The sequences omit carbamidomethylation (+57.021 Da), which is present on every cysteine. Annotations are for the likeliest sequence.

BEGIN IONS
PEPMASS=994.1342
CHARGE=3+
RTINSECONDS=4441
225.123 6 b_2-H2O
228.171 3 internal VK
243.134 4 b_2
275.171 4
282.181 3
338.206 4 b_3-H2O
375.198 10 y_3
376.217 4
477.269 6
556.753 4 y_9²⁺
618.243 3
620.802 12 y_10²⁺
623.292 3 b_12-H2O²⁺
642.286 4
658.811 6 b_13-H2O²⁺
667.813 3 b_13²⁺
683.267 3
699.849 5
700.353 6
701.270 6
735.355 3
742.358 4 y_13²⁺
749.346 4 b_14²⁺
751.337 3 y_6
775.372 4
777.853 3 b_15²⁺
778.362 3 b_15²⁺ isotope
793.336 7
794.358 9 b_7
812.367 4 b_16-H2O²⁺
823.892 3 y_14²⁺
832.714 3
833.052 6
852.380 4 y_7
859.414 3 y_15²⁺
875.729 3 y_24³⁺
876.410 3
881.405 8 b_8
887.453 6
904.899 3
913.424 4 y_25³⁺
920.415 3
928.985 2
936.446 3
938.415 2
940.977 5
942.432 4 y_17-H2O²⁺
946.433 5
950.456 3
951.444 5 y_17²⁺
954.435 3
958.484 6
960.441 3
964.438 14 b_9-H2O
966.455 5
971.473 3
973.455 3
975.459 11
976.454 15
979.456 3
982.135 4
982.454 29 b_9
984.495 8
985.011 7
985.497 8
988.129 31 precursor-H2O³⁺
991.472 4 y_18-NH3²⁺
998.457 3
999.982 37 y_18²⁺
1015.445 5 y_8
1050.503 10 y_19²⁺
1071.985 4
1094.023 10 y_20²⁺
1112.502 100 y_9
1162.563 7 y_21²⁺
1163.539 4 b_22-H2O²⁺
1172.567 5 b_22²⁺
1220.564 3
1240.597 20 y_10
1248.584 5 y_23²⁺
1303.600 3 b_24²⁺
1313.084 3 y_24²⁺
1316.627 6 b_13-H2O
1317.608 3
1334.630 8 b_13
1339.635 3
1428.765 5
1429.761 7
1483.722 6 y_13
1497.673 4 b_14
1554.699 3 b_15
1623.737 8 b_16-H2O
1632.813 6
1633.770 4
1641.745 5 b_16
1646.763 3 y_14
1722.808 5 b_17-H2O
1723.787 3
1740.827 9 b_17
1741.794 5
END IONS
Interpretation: (+42.01)-LSLEGDHSTPPSAYGSVKPYTNFDAER (70%)

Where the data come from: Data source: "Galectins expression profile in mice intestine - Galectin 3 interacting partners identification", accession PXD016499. The sample was sourced from Mus musculus. Sample details: strain: C57BL/6; material: jejunum enterocytes. enzyme=trypsin. Precursor fragmentation: HCD.